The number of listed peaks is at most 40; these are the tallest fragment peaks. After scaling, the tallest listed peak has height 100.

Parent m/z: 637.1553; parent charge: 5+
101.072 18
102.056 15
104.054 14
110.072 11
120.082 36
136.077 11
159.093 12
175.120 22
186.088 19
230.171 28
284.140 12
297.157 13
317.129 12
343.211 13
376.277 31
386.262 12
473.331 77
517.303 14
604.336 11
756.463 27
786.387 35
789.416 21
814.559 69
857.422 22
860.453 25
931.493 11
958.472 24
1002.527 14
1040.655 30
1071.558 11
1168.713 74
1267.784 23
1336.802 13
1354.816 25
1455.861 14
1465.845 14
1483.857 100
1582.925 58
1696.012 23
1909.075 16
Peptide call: (+229.16)-AGVK(+229.16)PEQVSEVIMGQVLTAGSGQNPAR, probability 0.99
Modifications: a TMT 6/10/11-plex tag on the N-terminus and a TMT 6/10/11-plex tag on K4 | Calculated mass: 3180.7331 Da | Matched intensity: 66% | Bond coverage: 14 of 26 | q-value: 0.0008 | Species: Cupriavidus necator
Annotation: 175.120 is y1 | 343.211 is y3 | 786.387 is y8 | 857.422 is y9 | 958.472 is y10 | 1071.558 is y11 | 814.559 is b4 | 1040.655 is b6 | 1168.713 is b7 | 1267.784 is b8 | 1354.816 is b9 | 1483.857 is b10 | 1582.925 is b11 | 1696.012 is b12 | 1336.802 is b9-H2O | 1465.845 is b10-H2O | 1455.861 is a10 | 186.088 is int(GQ) | 317.129 is int(MGQ) | 101.072 is imm(Q) | 102.056 is imm(E) | 104.054 is imm(M) | 230.171 is intact tag

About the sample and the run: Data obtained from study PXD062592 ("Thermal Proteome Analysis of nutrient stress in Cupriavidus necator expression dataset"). Origin (species): Cupriavidus necator H16. Protein digestion was performed with trypsin. The peptides were measured on Q Exactive. Fragment m/z values are singly charged equivalents where a charge could be assigned, and as recorded otherwise.